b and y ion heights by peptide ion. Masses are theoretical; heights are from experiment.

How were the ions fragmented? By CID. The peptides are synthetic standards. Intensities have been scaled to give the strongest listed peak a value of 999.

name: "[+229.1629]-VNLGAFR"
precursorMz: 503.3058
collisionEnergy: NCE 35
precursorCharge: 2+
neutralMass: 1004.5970
peakList:
  175.119: 270  # y1
  322.187: 40  # y2
  329.239: 210  # b1
  393.224: 30  # y3
  443.282: 150  # b2
  450.246: 120  # y4
  556.366: 130  # b3
  563.330: 70  # y5
  613.387: 300  # b4
  677.373: 420  # y6
  684.424: 999  # b5
  831.493: 569  # b6

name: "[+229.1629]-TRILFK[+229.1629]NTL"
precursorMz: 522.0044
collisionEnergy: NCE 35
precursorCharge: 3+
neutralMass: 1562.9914
peakList:
  233.150: 20  # y2
  244.163: 60  # b2(2+)
  300.705: 20  # b3(2+)
  331.218: 20  # b1
  357.247: 20  # b4(2+)
  430.781: 10  # b5(2+)
  487.319: 10  # b2
  600.403: 220  # b3
  609.410: 50  # b6(2+)
  617.398: 50  # y8(2+)
  666.432: 50  # b7(2+)
  704.450: 999  # y4
  713.487: 10  # b4
  716.956: 10  # b8(2+)
  851.519: 60  # y5
  860.556: 10  # b5
  964.603: 20  # y6
  1077.687: 10  # y7

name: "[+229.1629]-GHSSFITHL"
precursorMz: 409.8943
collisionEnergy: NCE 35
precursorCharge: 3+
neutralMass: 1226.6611
peakList:
  132.102: 167  # y1
  212.629: 555  # b2(2+)
  242.150: 167  # y4(2+)
  256.145: 444  # b3(2+)
  269.161: 222  # y2
  287.192: 167  # b1
  299.661: 555  # b4(2+)
  315.684: 222  # y5(2+)
  359.200: 333  # y6(2+)
  370.208: 444  # y3
  402.716: 111  # y7(2+)
  424.251: 999  # b2
  429.737: 167  # b6(2+)
  471.246: 777  # y8(2+)
  480.261: 555  # b7(2+)
  483.293: 555  # y4
  511.283: 111  # b3
  548.790: 833  # b8(2+)
  598.315: 111  # b4
  630.361: 944  # y5
  717.393: 278  # y6
  804.425: 56  # y7
  959.515: 56  # b7

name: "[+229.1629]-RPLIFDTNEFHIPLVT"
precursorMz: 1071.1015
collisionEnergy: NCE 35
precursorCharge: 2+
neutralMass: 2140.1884
peakList:
  429.271: 50  # y4
  542.355: 10  # y5
  596.408: 10  # b3
  658.364: 40  # b9(2+)
  679.414: 10  # y6
  709.492: 20  # b4
  731.898: 100  # b10(2+)
  800.428: 999  # b11(2+)
  856.970: 789  # b12(2+)
  878.469: 60  # y15(2+)
  905.496: 50  # b13(2+)
  955.525: 10  # y8
  962.038: 200  # b14(2+)
  971.588: 200  # b6
  1011.572: 350  # b15(2+)
  1170.615: 50  # y10
  1186.678: 10  # b8
  1315.721: 60  # b9
  1462.789: 70  # b10
  1599.848: 40  # b11
  1712.932: 190  # b12

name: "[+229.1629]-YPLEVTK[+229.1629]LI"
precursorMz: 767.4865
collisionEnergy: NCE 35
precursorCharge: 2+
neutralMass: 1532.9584
peakList:
  393.234: 470  # b1
  490.286: 10  # b2
  571.373: 30  # y8(2+)
  602.444: 60  # y3
  603.370: 60  # b3
  645.397: 450  # b7(2+)
  701.939: 450  # b8(2+)
  703.492: 150  # y4
  732.413: 170  # b4
  802.560: 170  # y5
  831.481: 80  # b5
  931.603: 80  # y6
  932.529: 50  # b6
  1044.687: 40  # y7
  1141.739: 999  # y8